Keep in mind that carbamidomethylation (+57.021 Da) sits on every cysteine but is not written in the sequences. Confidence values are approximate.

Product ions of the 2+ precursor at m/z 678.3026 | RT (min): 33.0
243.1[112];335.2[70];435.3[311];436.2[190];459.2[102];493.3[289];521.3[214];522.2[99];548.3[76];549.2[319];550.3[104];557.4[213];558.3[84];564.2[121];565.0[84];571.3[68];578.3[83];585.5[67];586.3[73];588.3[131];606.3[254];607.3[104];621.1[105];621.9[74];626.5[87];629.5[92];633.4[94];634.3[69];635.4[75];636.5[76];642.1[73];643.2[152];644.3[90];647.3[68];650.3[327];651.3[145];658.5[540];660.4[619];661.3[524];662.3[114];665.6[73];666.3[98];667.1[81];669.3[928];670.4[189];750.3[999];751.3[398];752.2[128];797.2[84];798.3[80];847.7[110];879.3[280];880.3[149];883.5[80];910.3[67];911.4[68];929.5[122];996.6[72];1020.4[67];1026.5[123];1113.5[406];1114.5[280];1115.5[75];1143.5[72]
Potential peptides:
1. LESFEPCCSVK (confidence 0.99)
Molecular formula: C57H90N14O20S2 | Matched intensity: 43% | Cleavages seen: 5 of 10 | Protein: Cysteine synthase (CHLRE_08g367600v5, A0A2K3DH20) | Measured neutral mass: 1354.591 Da
Interpreted peaks:
243.1[112] (b2);335.2[70] (?);435.3[311] (?);436.2[190] (?);459.2[102] (b4-H2O);493.3[289] (y4);521.3[214] (?);522.2[99] (?);548.3[76] (y9-H2O 2+);549.2[319] (?);550.3[104] (?);557.4[213] (y9 2+);558.3[84] (?);564.2[121] (?);565.0[84] (?);571.3[68] (?);578.3[83] (a5);585.5[67] (?);586.3[73] (?);588.3[131] (b5-H2O);606.3[254] (b5);607.3[104] (b5 isotope);621.1[105] (?);621.9[74] (?);626.5[87] (?);629.5[92] (?);633.4[94] (?);634.3[69] (?);635.4[75] (?);636.5[76] (?);642.1[73] (?);643.2[152] (?);644.3[90] (?);647.3[68] (?);650.3[327] (?);651.3[145] (?);658.5[540] (?);660.4[619] (?);661.3[524] (?);662.3[114] (?);665.6[73] (?);666.3[98] (?);667.1[81] (?);669.3[928] (precursor-H2O 2+);670.4[189] (?);750.3[999] (y6);751.3[398] (y6 isotope);752.2[128] (?);797.2[84] (?);798.3[80] (?);847.7[110] (?);879.3[280] (y7);880.3[149] (y7 isotope);883.5[80] (?);910.3[67] (?);911.4[68] (?);929.5[122] (?);996.6[72] (?);1020.4[67] (?);1026.5[123] (y8);1113.5[406] (y9);1114.5[280] (y9 isotope);1115.5[75] (?);1143.5[72] (?)

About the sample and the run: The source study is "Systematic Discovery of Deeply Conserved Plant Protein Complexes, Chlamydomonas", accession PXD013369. The sample analysed here came from Chlamydomonas reinhardtii. Enzyme used for proteolysis: trypsin. Fragmentation method: CID. Fragment masses are of low resolution, good to about 0.5 m/z.